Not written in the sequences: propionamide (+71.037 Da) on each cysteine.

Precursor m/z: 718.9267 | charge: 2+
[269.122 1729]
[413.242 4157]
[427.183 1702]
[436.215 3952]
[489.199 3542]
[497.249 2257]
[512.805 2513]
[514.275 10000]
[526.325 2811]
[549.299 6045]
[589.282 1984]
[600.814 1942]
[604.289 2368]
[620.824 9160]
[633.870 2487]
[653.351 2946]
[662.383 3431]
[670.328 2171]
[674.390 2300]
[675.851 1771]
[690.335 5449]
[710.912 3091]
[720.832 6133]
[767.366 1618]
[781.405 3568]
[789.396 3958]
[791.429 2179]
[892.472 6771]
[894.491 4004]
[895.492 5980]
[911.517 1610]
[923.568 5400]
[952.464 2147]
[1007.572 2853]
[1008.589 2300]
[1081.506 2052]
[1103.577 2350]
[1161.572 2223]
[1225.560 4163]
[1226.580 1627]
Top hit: AVLELLQRPGNAR
Match probability: 0.90
Could also be: -
Theoretical neutral mass: 1435.8259 Da | Mass error: +9.0 ppm | Share of listed intensity explained: 32% | Bonds covered: 4 of 12 | Order not fixed by the main ion series: A1-V2, L3-E4, L6-R8, P9-R13
Peak assignments:
[269.122 1729] ?
[413.242 4157] b4
[427.183 1702] ?
[436.215 3952] ?
[489.199 3542] ?
[497.249 2257] y5-NH3
[512.805 2513] y9 2+
[514.275 10000] y5
[526.325 2811] b5
[549.299 6045] ?
[589.282 1984] ?
[600.814 1942] ?
[604.289 2368] ?
[620.824 9160] ?
[633.870 2487] y11 2+
[653.351 2946] y6-NH3
[662.383 3431] ?
[670.328 2171] ?
[674.390 2300] ?
[675.851 1771] ?
[690.335 5449] ?
[710.912 3091] ?
[720.832 6133] ?
[767.366 1618] ?
[781.405 3568] y7-NH3
[789.396 3958] ?
[791.429 2179] ?
[892.472 6771] ?
[894.491 4004] y8-NH3
[895.492 5980] ?
[911.517 1610] y8
[923.568 5400] b8
[952.464 2147] ?
[1007.572 2853] y9-NH3
[1008.589 2300] ?
[1081.506 2052] ?
[1103.577 2350] ?
[1161.572 2223] ?
[1225.560 4163] ?
[1226.580 1627] ?

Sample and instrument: The sample under study is from Homo sapiens. Recorded for this sample: material: cerebral cortex; clinical group: chronic traumatic encephalopathy; extract: sarkosyl-insoluble fraction. The protein sample was treated with trypsin for digestion. The spectra were recorded on timsTOF Pro.